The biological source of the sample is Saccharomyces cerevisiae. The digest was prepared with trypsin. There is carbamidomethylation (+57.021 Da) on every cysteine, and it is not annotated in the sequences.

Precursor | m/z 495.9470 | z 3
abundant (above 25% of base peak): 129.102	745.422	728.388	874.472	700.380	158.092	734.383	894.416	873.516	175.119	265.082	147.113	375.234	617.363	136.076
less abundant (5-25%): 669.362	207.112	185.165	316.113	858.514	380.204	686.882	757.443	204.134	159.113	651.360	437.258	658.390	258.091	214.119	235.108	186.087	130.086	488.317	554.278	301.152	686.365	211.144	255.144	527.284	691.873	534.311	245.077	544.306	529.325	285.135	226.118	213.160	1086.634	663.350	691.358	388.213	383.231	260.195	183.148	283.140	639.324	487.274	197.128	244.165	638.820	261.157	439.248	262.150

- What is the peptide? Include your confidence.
  VNSVLVENALKDGK
Chance of being right: 0.99

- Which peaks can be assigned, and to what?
  129.10 -> y1-H2O; 130.09 -> y1-NH3; 147.11 -> y1; 204.13 -> y2; 214.12 -> b2; 283.14 -> b3-H2O; 301.15 -> b3; 487.27 -> y9²⁺; 728.39 -> y7-NH3; 745.42 -> y7; 874.47 -> y8; 1086.63 -> y10

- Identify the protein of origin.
  Guanosine-diphosphatase (GDA1, P32621), residues 300 to 313.

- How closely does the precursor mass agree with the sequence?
  theoretical_mz=495.9472; error=-0.5 ppm.

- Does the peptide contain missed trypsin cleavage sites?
  n = 1; after K11.

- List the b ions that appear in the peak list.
  b2 and b3.